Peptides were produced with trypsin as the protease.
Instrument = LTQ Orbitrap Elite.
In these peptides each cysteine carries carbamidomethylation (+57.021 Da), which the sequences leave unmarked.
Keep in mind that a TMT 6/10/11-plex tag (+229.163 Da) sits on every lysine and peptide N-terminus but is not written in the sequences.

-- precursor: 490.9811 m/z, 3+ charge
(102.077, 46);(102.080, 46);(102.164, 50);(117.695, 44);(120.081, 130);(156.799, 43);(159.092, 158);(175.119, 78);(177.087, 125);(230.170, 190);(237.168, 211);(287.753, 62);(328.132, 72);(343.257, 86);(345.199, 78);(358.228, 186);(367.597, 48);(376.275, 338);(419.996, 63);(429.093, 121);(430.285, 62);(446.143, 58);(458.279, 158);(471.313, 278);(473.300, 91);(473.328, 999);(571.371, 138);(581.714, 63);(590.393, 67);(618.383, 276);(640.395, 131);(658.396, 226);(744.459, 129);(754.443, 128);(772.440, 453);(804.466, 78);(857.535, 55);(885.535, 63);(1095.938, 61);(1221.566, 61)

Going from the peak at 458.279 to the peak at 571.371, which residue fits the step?
gap=113.092; residue=leucine or isoleucine (L/I); residue mass=113.084

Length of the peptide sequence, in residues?
Number of residues: 9.

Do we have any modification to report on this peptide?
Modifications to report: none.

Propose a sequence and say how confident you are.
1. DILSNLIPK: 0.99

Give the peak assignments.
y2 (473.328); b5 (772.440); y1 (376.275); b4 (658.396); y2++ (237.168); tag ion (230.170); b2 (458.279); b3 (571.371); b1 (345.199); a2 (430.285)

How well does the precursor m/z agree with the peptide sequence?
Expected m/z 490.9814; deviation -0.6 ppm.

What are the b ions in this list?
b1, b2, b3, b4 and b5.